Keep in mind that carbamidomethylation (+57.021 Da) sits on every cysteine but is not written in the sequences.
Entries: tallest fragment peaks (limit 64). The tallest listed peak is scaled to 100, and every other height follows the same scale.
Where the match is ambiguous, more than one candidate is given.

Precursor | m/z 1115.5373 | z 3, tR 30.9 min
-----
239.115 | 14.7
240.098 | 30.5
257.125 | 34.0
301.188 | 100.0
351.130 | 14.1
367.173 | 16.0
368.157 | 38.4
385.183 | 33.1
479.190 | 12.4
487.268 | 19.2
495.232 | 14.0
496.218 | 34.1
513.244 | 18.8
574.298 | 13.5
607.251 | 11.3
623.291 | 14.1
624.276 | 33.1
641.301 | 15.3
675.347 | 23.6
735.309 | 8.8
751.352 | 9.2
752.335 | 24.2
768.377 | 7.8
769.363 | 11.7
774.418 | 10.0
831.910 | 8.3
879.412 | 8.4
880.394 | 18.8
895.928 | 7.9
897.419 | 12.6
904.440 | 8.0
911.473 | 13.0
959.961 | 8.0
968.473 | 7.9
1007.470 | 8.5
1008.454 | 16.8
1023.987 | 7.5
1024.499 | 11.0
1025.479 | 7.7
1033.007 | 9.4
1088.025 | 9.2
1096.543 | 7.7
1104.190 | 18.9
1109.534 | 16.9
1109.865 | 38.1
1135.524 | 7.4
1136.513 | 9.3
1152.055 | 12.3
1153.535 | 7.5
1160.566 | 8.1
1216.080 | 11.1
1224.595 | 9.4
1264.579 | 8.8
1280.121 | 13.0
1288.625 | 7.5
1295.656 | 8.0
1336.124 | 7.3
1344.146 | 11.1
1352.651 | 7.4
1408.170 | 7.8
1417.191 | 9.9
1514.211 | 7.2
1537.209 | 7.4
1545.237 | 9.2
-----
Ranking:
- KQQQQQQQQQQQQQQQQQQHVTSWPGK: 90%
Calculated mass: 3343.6155 Da; Explained intensity: 52%; Bonds covered: 15 of 26; Taxon: Homo sapiens; Precursor neutral mass: 3343.590 Da
Ions assigned:
y3 301.188
precursor-17^3+ 1109.865
int QQ 257.125
int QQQ 385.183
y6 675.347
y4 487.268
int QQQQ 513.244
precursor-18^3+ 1109.534
y5 574.298
y8 911.473
y21-17^2+ 1280.121
y19-17^2+ 1152.055
y20-17^2+ 1216.080
y22-17^2+ 1344.146
y7 774.418
y20^2+ 1224.595
y18-17^2+ 1088.025
y14-17^2+ 831.910
y19^2+ 1160.566
y15^2+ 904.440
y16-17^2+ 959.961
y11 1295.656
y16^2+ 968.473
y15-17^2+ 895.928
y23-17^2+ 1408.170
y18^2+ 1096.543
b16^2+ 1025.479
y17-17^2+ 1023.987
b18^2+ 1153.535
y21^2+ 1288.625
y22^2+ 1352.651
b24-17^2+ 1514.211

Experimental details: This sample is of Homo sapiens origin. Conditions of this sample: treatment: SP1 motif DNA; method: label-free; reduction/alkylation: DTT and iodoacetamide. Fragmentation = HCD.